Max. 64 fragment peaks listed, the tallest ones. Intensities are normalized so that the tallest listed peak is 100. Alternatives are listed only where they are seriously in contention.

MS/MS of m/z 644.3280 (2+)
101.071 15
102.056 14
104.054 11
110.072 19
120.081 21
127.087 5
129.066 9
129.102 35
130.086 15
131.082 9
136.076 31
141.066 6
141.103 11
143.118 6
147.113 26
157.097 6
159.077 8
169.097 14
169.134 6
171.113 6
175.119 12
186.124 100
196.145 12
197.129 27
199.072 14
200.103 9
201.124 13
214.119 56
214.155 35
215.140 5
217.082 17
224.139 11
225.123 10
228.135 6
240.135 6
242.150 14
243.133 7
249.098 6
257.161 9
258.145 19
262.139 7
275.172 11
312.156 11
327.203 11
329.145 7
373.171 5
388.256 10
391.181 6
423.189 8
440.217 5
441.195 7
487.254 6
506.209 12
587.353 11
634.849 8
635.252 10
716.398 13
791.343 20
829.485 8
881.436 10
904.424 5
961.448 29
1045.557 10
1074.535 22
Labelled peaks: y1 +K 147.11; y2 +D 262.14; y3 +E 391.18; y4 +D 506.21; y5 +E 635.25; y7 +GV 791.34; y8 +L 904.42; y9 +G 961.45; y10 +I 1074.54; b2 +NV 214.12; b3 +I 327.20; y1-H2O 129.10; y1-NH3 130.09; y3-H2O 373.17; a2 186.12; GLG internal 228.14; immonium E 102.06
Best match: NVIGLGVEDEDK
Est. probability: 99%
Modifications: none | Chemical formula: C54H90N14O22 | Monoisotopic mass: 1286.6354 Da | Precursor mass error: +4.7 ppm | Matched intensity: 41% | Backbone bonds with an ion: 9 of 11 | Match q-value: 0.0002
Probable second peptide in the scan: QLSELEAQIQK (2+, m/z 643.85): b2 242.15; y2 275.17; y3 388.26; y5 587.35; y6 716.40; y9 1045.56

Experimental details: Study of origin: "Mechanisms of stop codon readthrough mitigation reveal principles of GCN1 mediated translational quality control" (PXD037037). Organisms in this study: Caenorhabditis elegans and Homo sapiens. Protein cleavage by trypsin. Instrument: Q Exactive HF; fragmentation: HCD.